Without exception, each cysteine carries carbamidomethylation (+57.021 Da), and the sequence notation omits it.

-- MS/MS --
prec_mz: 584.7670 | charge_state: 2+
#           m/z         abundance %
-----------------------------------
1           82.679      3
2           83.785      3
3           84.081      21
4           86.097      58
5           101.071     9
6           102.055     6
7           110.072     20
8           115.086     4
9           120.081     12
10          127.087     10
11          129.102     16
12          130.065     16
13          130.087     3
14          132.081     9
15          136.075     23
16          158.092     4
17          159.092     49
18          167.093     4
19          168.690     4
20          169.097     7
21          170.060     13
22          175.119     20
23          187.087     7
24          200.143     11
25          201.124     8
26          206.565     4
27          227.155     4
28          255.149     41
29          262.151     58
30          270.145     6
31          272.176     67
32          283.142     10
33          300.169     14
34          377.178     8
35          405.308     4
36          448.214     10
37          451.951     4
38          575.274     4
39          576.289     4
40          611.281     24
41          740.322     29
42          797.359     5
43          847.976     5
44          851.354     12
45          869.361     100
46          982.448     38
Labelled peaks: 175.12 -> y1, 262.15 -> y2, 377.18 -> y3, 448.21 -> y4, 611.28 -> y5, 740.32 -> y6, 869.36 -> y7, 982.45 -> y8, 300.17 -> b2, 158.09 -> y1-NH3, 851.35 -> y7-H2O, 272.18 -> a2, 86.10 -> immonium L/I, 102.06 -> immonium E, 136.08 -> immonium Y, 159.09 -> immonium W
Peptide: WLEEYADSR
Assignment confidence: 99%
Modifications: none
Share of listed intensity explained: 66%
Cleavages seen: 8 of 8
Observed mass: 1167.519 Da
Stretches of unproven order: none

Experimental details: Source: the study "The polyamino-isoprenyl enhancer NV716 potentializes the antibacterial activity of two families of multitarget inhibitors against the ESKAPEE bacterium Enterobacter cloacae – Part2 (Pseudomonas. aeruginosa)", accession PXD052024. The sample under study is from Pseudomonas aeruginosa BWHPSA046. Sample conditions: strain: PAO1; material: total cell lysate; extract: streptavidin enrichment of desthiobiotin-clicked proteins. Digestion protease: trypsin. Acquisition instrument: Q Exactive Plus. Fragment peaks have been charge-reduced to 1+ wherever their charge could be determined.